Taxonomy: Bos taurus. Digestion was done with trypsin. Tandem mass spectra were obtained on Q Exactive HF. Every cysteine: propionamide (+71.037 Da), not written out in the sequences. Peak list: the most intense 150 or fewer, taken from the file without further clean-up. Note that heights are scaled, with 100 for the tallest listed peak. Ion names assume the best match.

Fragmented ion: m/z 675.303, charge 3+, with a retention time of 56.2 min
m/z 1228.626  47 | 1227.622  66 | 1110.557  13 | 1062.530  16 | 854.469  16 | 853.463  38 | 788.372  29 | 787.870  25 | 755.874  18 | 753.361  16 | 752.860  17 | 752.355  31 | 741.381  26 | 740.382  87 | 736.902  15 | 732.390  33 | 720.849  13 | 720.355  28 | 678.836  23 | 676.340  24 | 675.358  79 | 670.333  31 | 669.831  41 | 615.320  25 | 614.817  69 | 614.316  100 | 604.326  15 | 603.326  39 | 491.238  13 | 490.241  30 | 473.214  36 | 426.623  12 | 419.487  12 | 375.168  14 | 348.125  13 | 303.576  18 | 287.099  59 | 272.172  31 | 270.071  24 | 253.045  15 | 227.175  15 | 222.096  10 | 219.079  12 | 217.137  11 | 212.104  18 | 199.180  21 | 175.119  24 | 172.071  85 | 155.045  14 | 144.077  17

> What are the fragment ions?
175.119 [y1], 272.172 [y2], 490.241 [y3], 603.326 [y4], 740.382 [y5], 853.463 [y6], 1227.622 [y9], 614.316 [y9 2+], 678.836 [y10 2+], 752.355 [y11 2+], 787.870 [y12 2+], 172.071 [b2], 287.099 [b3], 473.214 [y3-NH3], 669.831 [y10-H2O 2+], 720.355 [y11-CH4SO 2+], 755.874 [y12-CH4SO 2+], 155.045 [b2-NH3], 270.071 [b3-NH3], 144.077 [a2], 212.104 [PN internal], 219.079 [AM[Oxidation] internal], 348.125 [AM[Oxidation]E internal], 375.168 [PNY internal], 604.326 [y4 iso1], 614.817 [y9 2+ iso1], 615.320 [y9 2+ iso2], 670.333 [y10-H2O 2+ iso1], 741.381 [y5 iso1], 752.860 [y11 2+ iso1], 753.361 [y11 2+ iso2], 788.372 [y12 2+ iso1], 854.469 [y6 iso1], 1228.626 [y9 iso1]

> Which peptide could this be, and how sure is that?
NGDYAM[Oxidation]EPNYLHIW[Dioxidation]PR
Conf.: 90%

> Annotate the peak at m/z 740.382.
That peak, m/z 740.382, is y5: the last 5 residues (HIWPR), charge 1+.

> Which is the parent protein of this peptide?
Kynurenine 3-monooxygenase (KMO, A0A3Q1M294), residues 203 to 218.